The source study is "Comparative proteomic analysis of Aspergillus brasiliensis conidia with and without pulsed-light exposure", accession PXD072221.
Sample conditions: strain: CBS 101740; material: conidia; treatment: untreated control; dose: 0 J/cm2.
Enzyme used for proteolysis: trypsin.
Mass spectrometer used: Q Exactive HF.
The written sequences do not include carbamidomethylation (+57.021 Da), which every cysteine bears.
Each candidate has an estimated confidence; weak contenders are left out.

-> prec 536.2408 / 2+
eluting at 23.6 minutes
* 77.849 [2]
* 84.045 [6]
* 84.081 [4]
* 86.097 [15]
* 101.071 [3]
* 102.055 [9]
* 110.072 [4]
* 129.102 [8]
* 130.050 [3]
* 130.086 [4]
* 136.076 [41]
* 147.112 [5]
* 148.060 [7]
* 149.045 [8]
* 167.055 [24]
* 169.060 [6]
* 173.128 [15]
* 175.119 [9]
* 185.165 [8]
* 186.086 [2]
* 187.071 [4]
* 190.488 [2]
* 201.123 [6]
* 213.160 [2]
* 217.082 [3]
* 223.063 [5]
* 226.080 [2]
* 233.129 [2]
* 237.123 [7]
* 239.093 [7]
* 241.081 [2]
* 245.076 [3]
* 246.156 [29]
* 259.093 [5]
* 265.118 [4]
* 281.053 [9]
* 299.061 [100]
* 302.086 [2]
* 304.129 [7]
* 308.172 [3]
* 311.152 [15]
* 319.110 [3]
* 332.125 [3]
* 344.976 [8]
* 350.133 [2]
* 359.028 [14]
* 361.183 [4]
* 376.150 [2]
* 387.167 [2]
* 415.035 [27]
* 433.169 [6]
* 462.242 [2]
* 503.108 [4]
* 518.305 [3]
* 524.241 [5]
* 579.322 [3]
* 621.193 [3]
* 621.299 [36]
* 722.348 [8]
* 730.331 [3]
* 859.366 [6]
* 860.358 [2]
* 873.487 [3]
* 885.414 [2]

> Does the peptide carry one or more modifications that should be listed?
No, none to report.

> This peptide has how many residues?
9 residues.

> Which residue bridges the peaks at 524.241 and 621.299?
The separation is 97.058, consistent with proline (P) at residue mass 97.053.

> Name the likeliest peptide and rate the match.
EGYTPYDAR
Reliability: 99%

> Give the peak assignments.
136.076  imm(Y)
621.299  y5
246.156  y2
311.152  y5++
102.055  a1
175.119  y1
722.348  y6
169.060  b2-H2O
433.169  b4-H2O
84.045  imm(E-H2O)
524.241  y4
361.183  y3
187.071  b2
332.125  b3-H2O
885.414  y7
376.150  int(PYD)
350.133  b3